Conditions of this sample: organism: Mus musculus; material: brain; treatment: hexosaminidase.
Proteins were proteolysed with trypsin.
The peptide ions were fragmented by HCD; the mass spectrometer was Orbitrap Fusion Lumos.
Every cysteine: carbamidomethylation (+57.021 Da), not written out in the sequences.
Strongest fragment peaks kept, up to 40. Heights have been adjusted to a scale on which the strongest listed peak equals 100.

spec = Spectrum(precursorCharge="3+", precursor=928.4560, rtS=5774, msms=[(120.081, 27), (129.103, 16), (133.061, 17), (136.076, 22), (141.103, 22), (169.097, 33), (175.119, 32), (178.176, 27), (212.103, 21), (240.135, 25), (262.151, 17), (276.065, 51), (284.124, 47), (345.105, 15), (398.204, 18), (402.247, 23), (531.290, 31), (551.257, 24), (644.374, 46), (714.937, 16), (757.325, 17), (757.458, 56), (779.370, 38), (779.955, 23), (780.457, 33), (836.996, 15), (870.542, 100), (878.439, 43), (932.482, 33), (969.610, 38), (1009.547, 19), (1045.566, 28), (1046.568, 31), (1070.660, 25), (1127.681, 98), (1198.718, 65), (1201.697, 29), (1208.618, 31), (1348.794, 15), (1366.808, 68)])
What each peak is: 175.119 -> y1+, 402.247 -> y3+, 531.290 -> y4+, 644.374 -> y5+, 757.458 -> y6+, 870.542 -> y7+, 969.610 -> y8+, 1070.660 -> y9+, 1127.681 -> y10+, 1198.718 -> y11+, 1366.808 -> y13+, 276.065 -> b2+, 757.325 -> b7+, 1348.794 -> y13-H2O+, 141.103 -> int. PA-CO, 169.097 -> int. PA, 212.103 -> int. NP, 240.135 -> int. PAA, 284.124 -> int. GPE, 398.204 -> int. PAAGT
Possible peptides:
- DCVGPEVENACANPAAGTVILLENLR picked at isotope +1, probability 0.90
Modifications: only the fixed ones
Calculated monoisotopic mass: 2781.3426 Da
Intensity explained: 62%
Cleavages seen: 13 of 25
Observed mass: 2782.346 Da (M+1 peak)
Order not shown by the fragments: D1-C2, V3-V7, E8-N13, P14-A15, N24-L25